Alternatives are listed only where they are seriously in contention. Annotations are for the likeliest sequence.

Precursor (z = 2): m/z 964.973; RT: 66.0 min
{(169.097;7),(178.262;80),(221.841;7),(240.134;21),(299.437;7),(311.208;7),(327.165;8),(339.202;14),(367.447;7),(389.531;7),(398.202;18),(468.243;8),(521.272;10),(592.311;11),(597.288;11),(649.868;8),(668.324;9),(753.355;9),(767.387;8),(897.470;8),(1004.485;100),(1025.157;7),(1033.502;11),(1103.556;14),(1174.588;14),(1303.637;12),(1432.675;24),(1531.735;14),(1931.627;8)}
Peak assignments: 521.27 (y4); 592.31 (y5 +A); 1004.49 (y8 +PEW); 1103.56 (y9 +V); 1174.59 (y10 +A); 1303.64 (y11 +E); 1432.68 (y12 +E); 1531.74 (y13 +V); 327.17 (b4); 398.20 (b5 +A); 169.10 (internal PA); 240.13 (internal PAA); 339.20 (internal PAAV); 468.24 (internal PAAVE); 597.29 (internal PAAVEE)
Likeliest peptide: ASPAAVEEAVPEWASC(pam)LK
How sure: fair

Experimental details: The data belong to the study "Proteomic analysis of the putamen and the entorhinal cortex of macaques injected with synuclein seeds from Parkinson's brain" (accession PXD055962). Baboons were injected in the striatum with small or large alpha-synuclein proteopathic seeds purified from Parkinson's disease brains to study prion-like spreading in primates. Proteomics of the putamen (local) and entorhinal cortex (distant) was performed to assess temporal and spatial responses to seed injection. Recorded for this sample: organism: Papio (baboon). The peptides result from digestion with trypsin. The spectra come from Orbitrap Fusion Lumos, and fragmentation was by HCD.